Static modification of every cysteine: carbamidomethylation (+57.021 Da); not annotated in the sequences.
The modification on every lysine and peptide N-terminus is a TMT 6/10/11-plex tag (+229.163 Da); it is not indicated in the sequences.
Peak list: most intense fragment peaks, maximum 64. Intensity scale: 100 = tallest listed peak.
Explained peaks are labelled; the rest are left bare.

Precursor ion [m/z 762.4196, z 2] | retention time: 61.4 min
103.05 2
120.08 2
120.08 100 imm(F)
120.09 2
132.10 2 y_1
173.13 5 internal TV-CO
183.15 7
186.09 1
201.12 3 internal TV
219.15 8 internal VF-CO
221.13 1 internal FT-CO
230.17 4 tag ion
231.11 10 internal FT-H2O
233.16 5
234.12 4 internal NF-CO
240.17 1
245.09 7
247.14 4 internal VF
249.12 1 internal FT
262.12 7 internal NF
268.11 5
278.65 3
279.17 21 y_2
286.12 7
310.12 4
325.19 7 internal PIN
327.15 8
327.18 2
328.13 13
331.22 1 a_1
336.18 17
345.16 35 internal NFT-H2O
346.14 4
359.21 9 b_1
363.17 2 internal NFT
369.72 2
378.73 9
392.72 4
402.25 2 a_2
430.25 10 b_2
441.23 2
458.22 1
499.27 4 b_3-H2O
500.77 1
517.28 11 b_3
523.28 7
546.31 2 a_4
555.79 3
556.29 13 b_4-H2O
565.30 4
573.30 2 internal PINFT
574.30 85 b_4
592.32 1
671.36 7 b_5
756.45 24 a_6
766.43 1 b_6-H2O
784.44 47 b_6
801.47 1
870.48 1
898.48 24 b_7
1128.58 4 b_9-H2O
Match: EASGPINFTVFL, 99%
Chemical formula: C69[13C]4H111N14[15N]O20
Calculated mass: 1522.8234 Da
Precursor error: +0.8 ppm
Share of listed intensity explained: 78%
Cleavages seen: 9 of 11
Observed mass: 1522.825 Da
Specificity: one end was not made by the enzyme
Order not shown by the fragments: F8-V10

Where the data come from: This sample is of Mus musculus origin. Recorded for this sample: strain: C57BL/6 background; material: tibialis anterior muscle; health: mixed: healthy and Duchenne muscular dystrophy models; time: 80 weeks of age; multiplexed genotypes: wild type, mdx, mdx52 (3 mice each); fraction: IEF fraction 17. Digestion enzyme: trypsin. These are HCD spectra acquired on Q Exactive.